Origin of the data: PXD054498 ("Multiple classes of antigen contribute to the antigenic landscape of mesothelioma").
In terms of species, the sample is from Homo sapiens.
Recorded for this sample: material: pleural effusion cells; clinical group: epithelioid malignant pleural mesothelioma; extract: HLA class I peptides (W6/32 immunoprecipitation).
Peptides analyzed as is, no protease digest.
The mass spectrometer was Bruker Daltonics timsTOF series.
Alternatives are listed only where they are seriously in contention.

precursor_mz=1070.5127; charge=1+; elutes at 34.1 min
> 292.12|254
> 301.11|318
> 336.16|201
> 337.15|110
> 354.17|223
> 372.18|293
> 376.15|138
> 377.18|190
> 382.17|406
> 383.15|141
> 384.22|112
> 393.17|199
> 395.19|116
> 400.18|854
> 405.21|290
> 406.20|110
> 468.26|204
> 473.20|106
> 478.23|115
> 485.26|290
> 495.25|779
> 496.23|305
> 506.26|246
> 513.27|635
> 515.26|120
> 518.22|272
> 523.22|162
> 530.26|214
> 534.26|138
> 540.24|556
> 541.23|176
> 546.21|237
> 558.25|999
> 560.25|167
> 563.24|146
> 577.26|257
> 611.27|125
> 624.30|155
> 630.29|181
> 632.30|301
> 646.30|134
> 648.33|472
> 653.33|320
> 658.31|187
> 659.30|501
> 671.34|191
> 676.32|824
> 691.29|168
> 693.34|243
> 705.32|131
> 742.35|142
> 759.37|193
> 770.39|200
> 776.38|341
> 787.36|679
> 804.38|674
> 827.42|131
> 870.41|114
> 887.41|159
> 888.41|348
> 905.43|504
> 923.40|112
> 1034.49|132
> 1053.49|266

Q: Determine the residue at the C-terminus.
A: Phenylalanine, i.e. F.

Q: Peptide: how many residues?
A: The peptide has 9 residues.

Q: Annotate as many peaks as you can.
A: 395.19 y3+ +QTF, 558.25 y4+ +Y, 671.34 y5+ +I, 770.39 y6+ +V, 827.42 y7+ +G, 301.11 b3+ +ENG, 400.18 b4+ +V, 513.27 b5+ +I, 676.32 b6+ +Y, 804.38 b7+ +Q, 905.43 b8+ +T, 377.18 y3-H2O+, 540.24 y4-H2O+, 541.23 y4-NH3+, 653.33 y5-H2O+, 382.17 b4-H2O+, 383.15 b4-NH3+, 495.25 b5-H2O+, 496.23 b5-NH3+, 658.31 b6-H2O+, 659.30 b6-NH3+, 787.36 b7-NH3+, 887.41 b8-H2O+, 888.41 b8-NH3+, 372.18 a4+, 485.26 a5+, 648.33 a6+, 776.38 a7+, 1053.49 precursor-NH3+, 292.12 int(YQ), 384.22 int(NGVI), 393.17 int(YQT), 405.21 int(IYQ), 506.26 int(IYQT)

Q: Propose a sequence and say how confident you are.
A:
- ENGVIYQTF (prob. 0.99)

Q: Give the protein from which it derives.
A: Intelectin-1 (ITLN1, Q8WWA0), residues 61 to 69.

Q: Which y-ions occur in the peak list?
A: y3, y4, y5, y6 and y7.